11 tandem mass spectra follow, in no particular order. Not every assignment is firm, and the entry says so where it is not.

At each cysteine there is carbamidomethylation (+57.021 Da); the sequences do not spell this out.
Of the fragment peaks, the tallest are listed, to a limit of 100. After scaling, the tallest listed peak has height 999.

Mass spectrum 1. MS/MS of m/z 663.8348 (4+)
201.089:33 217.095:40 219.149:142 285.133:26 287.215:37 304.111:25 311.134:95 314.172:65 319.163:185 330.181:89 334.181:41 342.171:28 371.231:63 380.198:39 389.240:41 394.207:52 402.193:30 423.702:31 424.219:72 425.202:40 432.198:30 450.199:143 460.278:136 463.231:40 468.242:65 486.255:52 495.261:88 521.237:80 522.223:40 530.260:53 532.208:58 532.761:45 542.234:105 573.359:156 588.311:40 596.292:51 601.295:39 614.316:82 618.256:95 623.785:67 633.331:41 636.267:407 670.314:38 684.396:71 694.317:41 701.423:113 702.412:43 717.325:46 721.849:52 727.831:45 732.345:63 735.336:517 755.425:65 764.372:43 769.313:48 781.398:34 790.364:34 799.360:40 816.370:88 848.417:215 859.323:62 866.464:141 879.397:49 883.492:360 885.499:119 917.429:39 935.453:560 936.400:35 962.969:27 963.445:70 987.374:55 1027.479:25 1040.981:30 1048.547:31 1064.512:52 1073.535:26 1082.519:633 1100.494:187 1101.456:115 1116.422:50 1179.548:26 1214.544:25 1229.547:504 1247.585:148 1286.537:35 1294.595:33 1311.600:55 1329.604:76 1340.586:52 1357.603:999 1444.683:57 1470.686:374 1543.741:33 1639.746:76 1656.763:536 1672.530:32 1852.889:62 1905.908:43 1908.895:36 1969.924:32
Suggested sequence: KLEGDASDFHEQIADLQ(-17.03)AQIAELK [low]; KLEGDASDFHEQIADLQAQ(-17.03)IAELK [very low]
The fragments leave the site open.
Peak assignments for the first candidate:
| m/z | ion |
|---|---|
| 201.089 | int. AE |
| 285.133 | int. FH |
| 311.134 | int. Q(-17.03)AQ |
| 314.172 | int. IAE |
| 342.171 | b7-H2O(2+) |
| 371.231 | b3 |
| 389.240 | y3 |
| 424.219 | int. LQ(-17.03)AQ |
| 460.278 | y4 |
| 542.234 | int. FHEQ |
| 573.359 | y5 |
| 614.316 | b6 |
| 684.396 | y6-NH3 |
| 701.423 | y6 |
| 755.425 | y7-NH3 |
| 816.370 | b8 |
| 866.464 | y8-NH3 |
| 883.492 | y8 |
| 935.453 | a9 |
| 963.445 | b9 |
| 1100.494 | b10 |
| 1229.547 | b11 |
| 1329.604 | a12 |
| 1340.586 | b12-NH3 |
| 1357.603 | b12 |
| 1470.686 | b13 |
| 1639.746 | b15-NH3 |
| 1656.763 | b15 |

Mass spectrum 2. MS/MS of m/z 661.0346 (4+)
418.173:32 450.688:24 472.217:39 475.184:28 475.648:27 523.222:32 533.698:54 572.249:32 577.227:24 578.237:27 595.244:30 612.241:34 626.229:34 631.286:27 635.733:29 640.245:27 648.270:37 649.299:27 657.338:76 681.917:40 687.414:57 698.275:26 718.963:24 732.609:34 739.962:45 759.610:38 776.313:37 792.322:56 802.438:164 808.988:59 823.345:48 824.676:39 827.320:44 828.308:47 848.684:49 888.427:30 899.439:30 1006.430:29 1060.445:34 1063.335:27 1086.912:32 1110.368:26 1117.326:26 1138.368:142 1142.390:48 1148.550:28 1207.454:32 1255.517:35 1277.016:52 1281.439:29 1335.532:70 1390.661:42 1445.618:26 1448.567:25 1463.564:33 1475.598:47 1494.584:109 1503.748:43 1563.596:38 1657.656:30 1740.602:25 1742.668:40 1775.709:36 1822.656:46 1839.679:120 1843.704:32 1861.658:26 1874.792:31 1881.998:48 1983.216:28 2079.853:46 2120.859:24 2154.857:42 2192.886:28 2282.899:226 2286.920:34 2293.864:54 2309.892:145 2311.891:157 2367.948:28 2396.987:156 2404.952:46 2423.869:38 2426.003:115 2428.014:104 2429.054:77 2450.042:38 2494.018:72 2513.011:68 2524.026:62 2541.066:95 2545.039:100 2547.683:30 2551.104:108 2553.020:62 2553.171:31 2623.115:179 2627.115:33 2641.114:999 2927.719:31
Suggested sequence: VNKECCHGDLLECADDRAELAK + a calcium ion in place of two protons (+37.947 Da) (site open) [low]
Peak assignments:
| m/z | ion |
|---|---|
| 626.229 | b10(2+) |
| 687.414 | y6 |
| 802.438 | y7 |
| 827.320 | b13(2+) |
| 1138.368 | b9 |
| 1148.550 | y10 |
| 1390.661 | y12 |
| 1475.598 | b12-H2O |
| 1503.748 | y13 |
| 1822.656 | b15-NH3 |
| 1839.679 | b15 |
| 2282.899 | y19-NH3 |
| 2293.864 | b19-NH3 |
| 2428.014 | y20 |
| 2524.026 | y21-H2O |
| 2641.114 | precursor |

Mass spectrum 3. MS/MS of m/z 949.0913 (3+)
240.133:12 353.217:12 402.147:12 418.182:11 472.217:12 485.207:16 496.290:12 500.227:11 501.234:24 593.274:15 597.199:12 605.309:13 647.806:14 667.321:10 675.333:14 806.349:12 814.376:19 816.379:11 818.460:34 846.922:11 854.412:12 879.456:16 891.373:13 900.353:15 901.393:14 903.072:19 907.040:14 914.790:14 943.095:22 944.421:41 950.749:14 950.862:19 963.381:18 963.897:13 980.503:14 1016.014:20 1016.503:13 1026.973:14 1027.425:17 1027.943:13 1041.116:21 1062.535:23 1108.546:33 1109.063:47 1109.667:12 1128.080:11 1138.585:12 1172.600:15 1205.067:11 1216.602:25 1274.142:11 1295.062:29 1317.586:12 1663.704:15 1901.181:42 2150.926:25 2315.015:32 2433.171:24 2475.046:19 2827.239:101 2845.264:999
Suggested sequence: EKLCYVALDFEQEMATAASSSSLEK with a calcium ion in place of two protons (+37.947 Da); the site is not settled [low]
Peak assignments:
| m/z | ion |
|---|---|
| 240.133 | b2-H2O |
| 353.217 | b3-H2O |
| 943.095 | precursor-H2O(3+) |
| 1663.704 | b13 |
| 2315.015 | y21 |
| 2475.046 | y22 |
| 2845.264 | precursor |

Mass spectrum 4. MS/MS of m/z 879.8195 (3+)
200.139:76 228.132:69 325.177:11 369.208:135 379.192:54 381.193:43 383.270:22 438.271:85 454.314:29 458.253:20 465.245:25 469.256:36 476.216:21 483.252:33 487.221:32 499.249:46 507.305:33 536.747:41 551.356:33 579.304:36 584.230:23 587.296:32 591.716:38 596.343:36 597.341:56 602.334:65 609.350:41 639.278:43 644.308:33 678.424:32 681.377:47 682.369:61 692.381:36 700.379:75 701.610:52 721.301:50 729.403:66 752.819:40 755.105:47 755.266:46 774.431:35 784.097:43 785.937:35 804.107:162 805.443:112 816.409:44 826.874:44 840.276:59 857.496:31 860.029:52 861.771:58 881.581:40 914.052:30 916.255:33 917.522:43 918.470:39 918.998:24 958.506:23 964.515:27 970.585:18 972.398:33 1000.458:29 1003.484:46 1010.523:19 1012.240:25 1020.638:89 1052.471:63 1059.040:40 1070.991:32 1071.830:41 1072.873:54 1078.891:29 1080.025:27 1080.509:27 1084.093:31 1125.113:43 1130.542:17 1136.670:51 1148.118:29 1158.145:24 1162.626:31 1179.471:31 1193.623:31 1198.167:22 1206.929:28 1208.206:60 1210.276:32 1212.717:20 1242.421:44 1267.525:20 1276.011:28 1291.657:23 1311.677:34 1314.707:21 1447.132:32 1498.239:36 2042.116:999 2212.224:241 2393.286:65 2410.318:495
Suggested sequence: NLPTGIPIVYELDQNLKPTKPMR [low]
Peak assignments:
| m/z | ion |
|---|---|
| 200.139 | a2 |
| 228.132 | b2 |
| 465.245 | b5-H2O |
| 483.252 | b5 |
| 579.304 | b6-NH3 |
| 596.343 | b6 |
| 729.403 | y6 |
| 804.107 | y21(3+) |
| 857.496 | y7 |
| 964.515 | y16-NH3(2+) |
| 970.585 | y8 |
| 1148.118 | y20-H2O(2+) |
| 1158.145 | b21-NH3(2+) |
| 2042.116 | y17 |
| 2212.224 | y19 |
| 2393.286 | y21-NH3 |
| 2410.318 | y21 |

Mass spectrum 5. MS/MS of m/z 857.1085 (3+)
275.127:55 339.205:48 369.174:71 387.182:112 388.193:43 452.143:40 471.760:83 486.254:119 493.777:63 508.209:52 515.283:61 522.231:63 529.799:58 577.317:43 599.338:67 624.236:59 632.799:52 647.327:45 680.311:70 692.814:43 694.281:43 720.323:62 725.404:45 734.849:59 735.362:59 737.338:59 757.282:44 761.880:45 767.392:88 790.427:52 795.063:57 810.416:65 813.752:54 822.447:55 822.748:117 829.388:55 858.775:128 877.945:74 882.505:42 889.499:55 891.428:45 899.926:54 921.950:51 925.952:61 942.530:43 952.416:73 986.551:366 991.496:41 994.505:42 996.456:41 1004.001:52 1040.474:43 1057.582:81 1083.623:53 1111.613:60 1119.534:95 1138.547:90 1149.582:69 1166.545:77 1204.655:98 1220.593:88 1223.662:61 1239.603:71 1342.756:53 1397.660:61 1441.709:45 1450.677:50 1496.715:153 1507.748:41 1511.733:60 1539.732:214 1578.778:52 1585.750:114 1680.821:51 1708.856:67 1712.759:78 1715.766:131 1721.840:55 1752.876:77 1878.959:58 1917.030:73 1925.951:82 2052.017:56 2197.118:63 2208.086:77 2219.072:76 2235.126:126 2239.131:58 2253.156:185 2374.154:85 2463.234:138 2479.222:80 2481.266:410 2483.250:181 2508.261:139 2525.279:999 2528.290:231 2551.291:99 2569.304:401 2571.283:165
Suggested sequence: unassigned

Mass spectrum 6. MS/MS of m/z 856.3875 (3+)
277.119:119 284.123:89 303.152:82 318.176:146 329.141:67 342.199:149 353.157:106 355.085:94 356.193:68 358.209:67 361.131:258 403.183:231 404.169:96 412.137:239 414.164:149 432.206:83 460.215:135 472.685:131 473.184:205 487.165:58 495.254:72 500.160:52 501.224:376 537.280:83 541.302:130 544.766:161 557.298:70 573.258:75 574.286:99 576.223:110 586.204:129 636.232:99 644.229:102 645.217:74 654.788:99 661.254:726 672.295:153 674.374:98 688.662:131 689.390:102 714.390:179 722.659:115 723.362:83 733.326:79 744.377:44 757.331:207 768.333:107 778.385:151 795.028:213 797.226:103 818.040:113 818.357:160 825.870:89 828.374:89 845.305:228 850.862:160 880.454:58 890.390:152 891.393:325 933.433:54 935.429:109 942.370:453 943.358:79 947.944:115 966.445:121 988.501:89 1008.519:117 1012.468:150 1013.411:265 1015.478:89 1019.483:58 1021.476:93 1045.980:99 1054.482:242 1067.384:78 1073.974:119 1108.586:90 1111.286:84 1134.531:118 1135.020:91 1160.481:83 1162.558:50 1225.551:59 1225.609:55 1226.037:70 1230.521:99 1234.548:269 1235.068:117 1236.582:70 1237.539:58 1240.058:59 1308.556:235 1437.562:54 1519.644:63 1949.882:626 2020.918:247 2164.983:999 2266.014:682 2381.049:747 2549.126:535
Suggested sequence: VSDTGSAGLMLVE(-18.01)FFAP(+15.99)WCGHCK [moderate]; VSDTGSAGLMLVE(-18.01)FFAPW(+15.99)CGHCK [very low]
The fragments leave the site open.
Peak assignments for the first candidate:
| m/z | ion |
|---|---|
| 284.123 | b3-H2O |
| 403.183 | b4 |
| 501.224 | y4 |
| 644.229 | y5-NH3 |
| 661.254 | y5 |
| 768.333 | y12(2+) |
| 890.390 | y14(2+) |
| 943.358 | y7-NH3 |
| 966.445 | y16-H2O(2+) |
| 1045.980 | y18-NH3(2+) |
| 1054.482 | y18(2+) |
| 1073.974 | y19-H2O(2+) |
| 1225.551 | y22-H2O(2+) |
| 1226.037 | y22-NH3(2+) |
| 1234.548 | y22(2+) |
| 1949.882 | y16 |
| 2020.918 | y17 |
| 2164.983 | y19 |
| 2266.014 | y20 |
| 2381.049 | y21 |

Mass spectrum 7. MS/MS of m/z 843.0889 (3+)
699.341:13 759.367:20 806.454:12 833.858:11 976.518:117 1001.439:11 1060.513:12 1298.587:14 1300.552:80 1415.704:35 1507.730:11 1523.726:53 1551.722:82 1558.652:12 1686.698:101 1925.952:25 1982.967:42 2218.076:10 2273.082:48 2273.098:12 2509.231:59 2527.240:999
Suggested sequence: GPVGPHGPP(+15.99)GKDGTSGHP(+15.99)GP(+15.99)IGPPGPR [very low]; GPVGPHGP(+15.99)PGKDGTSGHP(+15.99)GPIGPP(+15.99)GPR [very low]
The fragments leave the site open.
Peak assignments for the first candidate:
| m/z | ion |
|---|---|
| 699.341 | y15-H2O(2+) |
| 806.454 | y8 |
| 976.518 | y10 |
| 1060.513 | y22(2+) |
| 1415.704 | y15 |
| 1523.726 | a17 |
| 1551.722 | b17 |
| 1925.952 | y20 |
| 1982.967 | y21 |
| 2527.240 | precursor |

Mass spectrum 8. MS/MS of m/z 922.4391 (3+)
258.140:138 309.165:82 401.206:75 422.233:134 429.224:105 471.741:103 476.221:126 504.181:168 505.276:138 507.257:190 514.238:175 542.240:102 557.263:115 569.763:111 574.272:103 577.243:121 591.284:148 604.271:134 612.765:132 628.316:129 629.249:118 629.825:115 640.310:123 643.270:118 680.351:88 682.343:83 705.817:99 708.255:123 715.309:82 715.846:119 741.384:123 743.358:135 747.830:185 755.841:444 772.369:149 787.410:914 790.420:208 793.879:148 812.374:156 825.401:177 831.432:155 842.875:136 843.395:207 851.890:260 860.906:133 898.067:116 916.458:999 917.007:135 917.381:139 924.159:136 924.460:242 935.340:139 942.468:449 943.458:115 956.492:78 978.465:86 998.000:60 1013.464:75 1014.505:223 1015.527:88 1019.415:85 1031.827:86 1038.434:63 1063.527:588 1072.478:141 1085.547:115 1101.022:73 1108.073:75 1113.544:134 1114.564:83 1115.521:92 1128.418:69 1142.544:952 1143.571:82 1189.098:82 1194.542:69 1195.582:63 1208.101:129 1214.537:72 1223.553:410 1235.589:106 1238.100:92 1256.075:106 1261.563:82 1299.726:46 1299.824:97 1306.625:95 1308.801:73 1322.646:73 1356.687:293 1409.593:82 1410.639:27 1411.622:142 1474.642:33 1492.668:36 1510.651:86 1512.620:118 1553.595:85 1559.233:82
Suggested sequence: AYHEQLTVAEITN(+0.98)ACFEPANQMVK [moderate]; AYHEQLTVAEITNACFEPANQMVK via the M+1 peak [very low]
The extra dalton could be deamidation or an isotope peak.
Peak assignments for the first candidate:
| m/z | ion |
|---|---|
| 401.206 | int. TVAE |
| 471.741 | b8(2+) |
| 505.276 | y4 |
| 507.257 | b9(2+) |
| 542.240 | int. PANQM |
| 628.316 | b11(2+) |
| 755.841 | y13(2+) |
| 787.410 | y7 |
| 812.374 | y14(2+) |
| 825.401 | b7-H2O |
| 842.875 | b15-H2O(2+) |
| 843.395 | b7 |
| 851.890 | b15(2+) |
| 916.458 | y8 |
| 924.460 | b8-H2O |
| 942.468 | b8 |
| 1063.527 | y9 |
| 1142.544 | b10 |
| 1223.553 | y10 |
| 1356.687 | b12 |
| 1409.593 | y12 |
| 1492.668 | y13-H2O |
| 1510.651 | y13 |

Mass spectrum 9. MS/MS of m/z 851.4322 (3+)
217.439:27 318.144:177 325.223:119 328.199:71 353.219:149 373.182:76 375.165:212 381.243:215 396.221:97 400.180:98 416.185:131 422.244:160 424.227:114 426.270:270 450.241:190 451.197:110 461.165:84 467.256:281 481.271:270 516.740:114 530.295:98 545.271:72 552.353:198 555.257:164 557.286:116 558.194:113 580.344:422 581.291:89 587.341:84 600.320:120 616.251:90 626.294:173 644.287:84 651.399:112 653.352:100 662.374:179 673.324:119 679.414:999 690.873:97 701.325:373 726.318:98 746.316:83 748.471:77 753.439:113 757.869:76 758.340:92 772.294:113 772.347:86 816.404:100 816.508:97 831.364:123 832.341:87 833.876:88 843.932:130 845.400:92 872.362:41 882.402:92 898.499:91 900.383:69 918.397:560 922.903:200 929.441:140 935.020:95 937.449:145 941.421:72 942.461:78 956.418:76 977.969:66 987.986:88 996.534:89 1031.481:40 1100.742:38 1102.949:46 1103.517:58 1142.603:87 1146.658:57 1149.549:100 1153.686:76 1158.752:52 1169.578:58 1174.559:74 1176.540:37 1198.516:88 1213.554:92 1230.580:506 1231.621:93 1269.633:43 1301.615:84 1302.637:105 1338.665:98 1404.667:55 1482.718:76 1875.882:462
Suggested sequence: PGVVNIVPGYGPTAGAAISSHMDVDK [high]
Peak assignments:
| m/z | ion |
|---|---|
| 318.144 | int. PGY |
| 325.223 | a4 |
| 353.219 | b4 |
| 375.165 | int. PGYG |
| 416.185 | y7(2+) |
| 426.270 | int. VVNI |
| 450.241 | b5-NH3 |
| 451.197 | y8-NH3(2+) |
| 467.256 | b5 |
| 552.353 | a6 |
| 580.344 | b6 |
| 679.414 | b7 |
| 726.318 | y6-H2O |
| 831.364 | y7 |
| 900.383 | y8-H2O |
| 918.397 | y8 |
| 937.449 | y19(2+) |
| 977.969 | y20-H2O(2+) |
| 1031.481 | y9 |
| 1213.554 | y12-NH3 |
| 1230.580 | y12 |
| 1301.615 | y13 |

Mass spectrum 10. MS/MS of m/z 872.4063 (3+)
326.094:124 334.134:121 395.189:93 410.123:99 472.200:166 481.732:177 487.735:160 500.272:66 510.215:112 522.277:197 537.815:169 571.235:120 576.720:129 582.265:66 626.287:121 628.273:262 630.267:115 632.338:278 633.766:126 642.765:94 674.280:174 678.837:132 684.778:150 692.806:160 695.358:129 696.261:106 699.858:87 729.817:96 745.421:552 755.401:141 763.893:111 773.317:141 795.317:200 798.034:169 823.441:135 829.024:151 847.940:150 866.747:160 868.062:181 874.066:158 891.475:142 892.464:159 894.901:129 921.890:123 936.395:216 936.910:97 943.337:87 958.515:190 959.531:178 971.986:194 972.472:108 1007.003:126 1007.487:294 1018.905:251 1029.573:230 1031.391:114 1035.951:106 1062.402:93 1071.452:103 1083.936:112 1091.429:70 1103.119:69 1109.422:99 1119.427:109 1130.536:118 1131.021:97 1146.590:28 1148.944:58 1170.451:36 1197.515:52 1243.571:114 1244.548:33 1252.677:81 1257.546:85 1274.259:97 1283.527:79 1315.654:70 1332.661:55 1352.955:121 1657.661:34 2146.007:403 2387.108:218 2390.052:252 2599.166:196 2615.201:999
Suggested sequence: unknown

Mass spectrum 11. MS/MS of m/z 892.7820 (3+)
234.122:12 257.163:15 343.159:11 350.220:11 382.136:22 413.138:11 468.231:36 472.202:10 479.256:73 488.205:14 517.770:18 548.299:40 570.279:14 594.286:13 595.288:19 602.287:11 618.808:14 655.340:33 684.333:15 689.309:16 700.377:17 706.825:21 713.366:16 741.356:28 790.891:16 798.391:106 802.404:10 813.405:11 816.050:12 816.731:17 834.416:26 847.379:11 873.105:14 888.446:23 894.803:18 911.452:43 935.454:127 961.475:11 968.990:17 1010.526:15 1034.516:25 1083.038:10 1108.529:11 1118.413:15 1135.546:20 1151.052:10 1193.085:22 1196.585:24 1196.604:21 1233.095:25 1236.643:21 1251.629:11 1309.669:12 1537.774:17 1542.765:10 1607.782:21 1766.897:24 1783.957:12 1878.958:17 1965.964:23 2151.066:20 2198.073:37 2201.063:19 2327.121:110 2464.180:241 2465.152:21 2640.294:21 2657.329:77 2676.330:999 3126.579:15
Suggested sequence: VIHEN(+0.98)FGIVEGLMTTVHSYTATQK [very high]
Peak assignments:
| m/z | ion |
|---|---|
| 350.220 | b3 |
| 382.136 | int. HEN(+0.98) |
| 468.231 | y8(2+) |
| 479.256 | b4 |
| 517.770 | y9(2+) |
| 548.299 | y5 |
| 570.279 | b10(2+) |
| 594.286 | b5 |
| 618.808 | y11(2+) |
| 655.340 | b12(2+) |
| 684.333 | y12(2+) |
| 741.356 | b6 |
| 798.391 | b7 |
| 813.405 | b15-NH3(2+) |
| 911.452 | b8 |
| 935.454 | y8 |
| 1010.526 | b9 |
| 1034.516 | y9 |
| 1151.052 | b21(2+) |
| 1193.085 | b22-NH3(2+) |
| 1196.604 | b11 |
| 1236.643 | y11 |
| 1309.669 | b12 |
| 1537.774 | y14 |
| 1878.958 | b17 |
| 1965.964 | b18 |
| 2198.073 | y20 |
| 2327.121 | y21 |
| 2464.180 | y22 |
| 2676.330 | precursor |

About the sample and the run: Derived from Mus musculus. Digestion enzyme: trypsin. MS instrument: timsTOF Pro. Processing: isotope clusters collapsed and converted to charge 1; other peaks left as measured.